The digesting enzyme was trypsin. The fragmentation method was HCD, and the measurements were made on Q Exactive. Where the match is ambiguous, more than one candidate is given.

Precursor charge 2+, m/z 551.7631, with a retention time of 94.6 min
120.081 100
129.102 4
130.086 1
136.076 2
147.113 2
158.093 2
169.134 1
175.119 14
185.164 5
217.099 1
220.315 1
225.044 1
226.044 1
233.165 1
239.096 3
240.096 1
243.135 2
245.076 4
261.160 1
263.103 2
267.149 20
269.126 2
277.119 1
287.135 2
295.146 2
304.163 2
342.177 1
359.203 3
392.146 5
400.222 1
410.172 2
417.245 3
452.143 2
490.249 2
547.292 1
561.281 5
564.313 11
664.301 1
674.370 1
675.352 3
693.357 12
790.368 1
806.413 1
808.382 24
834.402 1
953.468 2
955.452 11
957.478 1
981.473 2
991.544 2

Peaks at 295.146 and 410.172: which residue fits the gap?
The gap amounts to 115.026; the matching residue is aspartate (D) at residue mass 115.027.

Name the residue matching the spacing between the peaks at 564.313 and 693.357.
Spacing 129.044 -> glutamate (E), residue mass 129.043.

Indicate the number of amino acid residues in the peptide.
Residues: 8.

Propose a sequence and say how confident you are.
FFDEFLER 99%

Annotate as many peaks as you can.
120.081: immonium F
158.093: y1-NH3
175.119: y1
233.165: int FL-CO
243.135: int LE
245.076: int DE
261.160: int FL
263.103: int FD
267.149: a2
277.119: int EF
287.135: y2-NH3
295.146: b2
304.163: y2
392.146: int FDE
400.222: y3-NH3
410.172: b3
417.245: y3
547.292: y4-NH3
564.313: y4
675.352: y5-H2O
693.357: y5
790.368: y6-H2O
808.382: y6
955.452: y7